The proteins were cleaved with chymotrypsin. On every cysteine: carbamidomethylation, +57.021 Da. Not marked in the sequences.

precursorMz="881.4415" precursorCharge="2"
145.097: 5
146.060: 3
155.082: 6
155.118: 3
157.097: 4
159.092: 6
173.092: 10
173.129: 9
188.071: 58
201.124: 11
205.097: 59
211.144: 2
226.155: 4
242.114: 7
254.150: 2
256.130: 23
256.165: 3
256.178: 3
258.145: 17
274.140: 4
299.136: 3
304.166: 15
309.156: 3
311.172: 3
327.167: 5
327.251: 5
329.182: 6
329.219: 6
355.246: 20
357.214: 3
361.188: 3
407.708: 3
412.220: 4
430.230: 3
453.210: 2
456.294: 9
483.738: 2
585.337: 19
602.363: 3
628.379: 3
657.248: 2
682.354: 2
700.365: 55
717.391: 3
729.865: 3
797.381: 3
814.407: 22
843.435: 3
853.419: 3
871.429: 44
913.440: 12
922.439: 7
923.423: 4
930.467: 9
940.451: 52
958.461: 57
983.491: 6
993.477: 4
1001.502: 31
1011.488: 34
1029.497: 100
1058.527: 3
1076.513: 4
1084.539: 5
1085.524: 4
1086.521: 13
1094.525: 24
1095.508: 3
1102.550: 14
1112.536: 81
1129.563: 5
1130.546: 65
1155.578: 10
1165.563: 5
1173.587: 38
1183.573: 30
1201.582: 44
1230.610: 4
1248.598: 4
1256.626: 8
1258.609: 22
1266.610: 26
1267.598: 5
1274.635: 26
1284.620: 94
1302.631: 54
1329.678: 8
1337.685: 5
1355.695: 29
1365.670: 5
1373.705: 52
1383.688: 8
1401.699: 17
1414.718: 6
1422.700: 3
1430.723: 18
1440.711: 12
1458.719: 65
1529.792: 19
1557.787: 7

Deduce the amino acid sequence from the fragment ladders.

Precursor: m/z 881.4415; charge: 2+; neutral mass: 1760.868 Da.

With water plus a proton (19.018) as the starting point, the y ladder from the C-terminus reads:
y1 205.097: +186.079 = W
y2 304.166: +99.069 = V
y3 361.188: +57.022 = G
Mass difference, last y ion to MH+: 1400.69 = an unresolved gap

b series, N-terminal residue first, counted from a proton (1.007):
b2 256.178: +255.171 = possibly R + V
b3 355.246: +99.068 = V
b4 456.294: +101.048 = T
b5 585.337: +129.043 = E
b6 700.365: +115.028 = D
b7 814.407: +114.042 = N
b8 871.429: +57.022 = G
b9 958.461: +87.032 = S
b10 1029.497: +71.036 = A
b11 1130.546: +101.049 = T
b12 1201.582: +71.036 = A
b13 1302.631: +101.049 = T
b14 1401.699: +99.068 = V
b15 1458.719: +57.020 = G
b16 1557.787: +99.068 = V
Subtract the last b ion from the whole peptide (MH+, less water): 186.08 = W

From these steps alone: <gap 255.171>VTEDNGSATATVGVW.

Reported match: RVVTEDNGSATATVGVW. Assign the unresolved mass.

255.171 Da is RV, whose residues add up to 255.170.
Whole peptide: calculated 1760.869 Da, measured 1760.868.

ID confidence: 0.99
Explained peaks: y1 = 205.097, y2 = 304.166, y3 = 361.188, b2 = 256.178, b3 = 355.246, b4 = 456.294, b5 = 585.337, b6 = 700.365, b7 = 814.407, b8 = 871.429, b9 = 958.461, b10 = 1029.497, b11 = 1130.546, b12 = 1201.582, b13 = 1302.631, b14 = 1401.699, b15 = 1458.719, b15²⁺ = 729.865, b16 = 1557.787, y10-H2O = 930.467, b6-H2O = 682.354, b7-NH3 = 797.381, b8-H2O = 853.419, b9-H2O = 940.451, b10-H2O = 1011.488, b11-H2O = 1112.536, b12-H2O = 1183.573, b13-H2O = 1284.620, b14-H2O = 1383.688, b15-H2O = 1440.711, a3 = 327.251, a8 = 843.435, a10 = 1001.502, a11 = 1102.550, a12 = 1173.587, a13 = 1274.635, a14 = 1373.705, a15 = 1430.723, a16 = 1529.792, internal AT-CO = 145.097, internal AT-H2O = 155.082, internal VG = 157.097, internal AT = 173.092, internal VT-CO = 173.129, internal VT = 201.124, internal TAT-H2O = 256.130, internal VGV = 256.165, internal TVG = 258.145, internal TAT = 274.140, internal ATVG = 329.182, internal TVGV = 357.214, immonium W = 159.092